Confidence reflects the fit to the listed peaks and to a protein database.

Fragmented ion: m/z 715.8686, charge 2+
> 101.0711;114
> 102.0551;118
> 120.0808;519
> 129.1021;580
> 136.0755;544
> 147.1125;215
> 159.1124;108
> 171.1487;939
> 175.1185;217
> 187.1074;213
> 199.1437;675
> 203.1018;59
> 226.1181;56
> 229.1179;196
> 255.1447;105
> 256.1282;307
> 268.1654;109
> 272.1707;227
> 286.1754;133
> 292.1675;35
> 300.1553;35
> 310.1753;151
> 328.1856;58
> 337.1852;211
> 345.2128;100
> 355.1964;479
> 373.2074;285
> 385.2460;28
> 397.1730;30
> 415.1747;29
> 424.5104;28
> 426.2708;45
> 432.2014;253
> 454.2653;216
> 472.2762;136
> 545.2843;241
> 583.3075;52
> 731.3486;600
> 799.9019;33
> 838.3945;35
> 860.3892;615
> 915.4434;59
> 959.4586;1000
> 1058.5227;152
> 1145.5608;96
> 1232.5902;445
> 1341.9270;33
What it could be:
#1 VVSSVVEGELC(+57.02)PR (prob. 0.99)
Chemical formula: C60H103N17O21S | Precursor error: -0.6 ppm | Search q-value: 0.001 | Neutral mass: 1429.723 Da | Residues the ladder does not order: G8-E9
Fragment assignments: E immonium (102.0551), int(VS-CO) (159.1124), a2 (171.1487), y1 (175.1185), int(VS) (187.1074), b2 (199.1437), int(VE) (229.1179), y2-NH3 (255.1447), b3-H2O (268.1654), y2 (272.1707), b3 (286.1754), int(GEL) (300.1553), int(VVE-H2O) (310.1753), int(VVE) (328.1856), a4 (345.2128), b4-H2O (355.1964), b4 (373.2074), y3-NH3 (415.1747), y3 (432.2014), b5-H2O (454.2653), b5 (472.2762), y4 (545.2843), y6 (731.3486), y7 (860.3892), y8 (959.4586), y9 (1058.5227), y10 (1145.5608), y11 (1232.5902)

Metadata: The sample was sourced from Bos taurus. Rumen fluid bead-beaten in SDS/DTT lysis buffer, brief SDS-PAGE clean-up, in-gel reduction, alkylation and trypsin digestion, C18 ZipTip; nano-LC-MS/MS on Q Exactive HF, label-free quantification (FragPipe/IonQuant). Sample details: material: rumen fluid; extract: SDS lysate, in-gel tryptic digest. The enzyme used for digestion was trypsin. The mass spectrometer used for acquisition was Q Exactive HF.